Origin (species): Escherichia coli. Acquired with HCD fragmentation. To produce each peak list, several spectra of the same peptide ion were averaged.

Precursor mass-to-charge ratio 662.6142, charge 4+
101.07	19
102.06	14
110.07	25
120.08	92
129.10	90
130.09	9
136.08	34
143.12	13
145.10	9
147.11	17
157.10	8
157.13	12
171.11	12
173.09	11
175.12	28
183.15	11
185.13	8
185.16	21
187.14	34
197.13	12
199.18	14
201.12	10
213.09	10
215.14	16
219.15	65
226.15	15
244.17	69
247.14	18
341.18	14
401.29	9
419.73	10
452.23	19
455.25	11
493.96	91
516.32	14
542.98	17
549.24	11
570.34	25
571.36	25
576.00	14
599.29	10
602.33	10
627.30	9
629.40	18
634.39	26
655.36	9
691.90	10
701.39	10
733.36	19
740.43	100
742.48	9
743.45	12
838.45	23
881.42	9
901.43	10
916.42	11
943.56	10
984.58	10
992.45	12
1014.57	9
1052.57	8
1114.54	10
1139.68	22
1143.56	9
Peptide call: NAGCLPPELEQRREAIQLLDILR - possible
What each peak is:
mz,ion
101.07,immonium Q
102.06,immonium E
175.12,y1
401.29,y3
516.32,y4
629.40,y5
742.48,y6